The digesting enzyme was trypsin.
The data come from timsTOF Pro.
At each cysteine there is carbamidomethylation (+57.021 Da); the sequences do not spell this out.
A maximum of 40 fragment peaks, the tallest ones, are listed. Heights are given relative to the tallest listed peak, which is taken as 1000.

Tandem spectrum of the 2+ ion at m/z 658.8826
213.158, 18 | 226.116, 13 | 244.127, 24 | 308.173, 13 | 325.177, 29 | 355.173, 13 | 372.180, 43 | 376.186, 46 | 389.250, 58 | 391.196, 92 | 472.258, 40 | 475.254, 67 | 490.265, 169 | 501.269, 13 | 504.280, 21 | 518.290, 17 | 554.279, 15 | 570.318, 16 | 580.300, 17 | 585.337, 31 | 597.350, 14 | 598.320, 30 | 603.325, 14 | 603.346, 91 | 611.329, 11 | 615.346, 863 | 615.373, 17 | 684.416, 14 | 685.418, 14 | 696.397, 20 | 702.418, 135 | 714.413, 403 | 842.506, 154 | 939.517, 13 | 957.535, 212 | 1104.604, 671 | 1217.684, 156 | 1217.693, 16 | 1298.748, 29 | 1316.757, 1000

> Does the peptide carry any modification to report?
No, there is none to report.

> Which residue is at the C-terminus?
R (arginine).

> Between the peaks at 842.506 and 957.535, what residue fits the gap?
The peaks are 115.029 apart, matching aspartate (D) with residue mass 115.027.

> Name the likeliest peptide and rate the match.
1. VIFDKVPETLR (confident)

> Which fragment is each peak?
1316.76 → parent
615.35 → y5
1104.60 → y9
714.41 → y6
957.54 → y8
490.27 → int(FDKV)
842.51 → y7
702.42 → b6
391.20 → int(FDK)
603.35 → b5
475.25 → b4
389.25 → y3
376.19 → int(IFD)
585.34 → b5-H2O
598.32 → y5-NH3
244.13 → int(DK)
504.28 → int(IFDK)
696.40 → y6-H2O
213.16 → b2
518.29 → y4
1217.69 → y10
684.42 → b6-H2O
308.17 → y5(2+)
939.52 → y8-H2O
501.27 → y4-NH3

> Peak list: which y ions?
y3, y4, y5, y6, y7, y8, y9 and y10.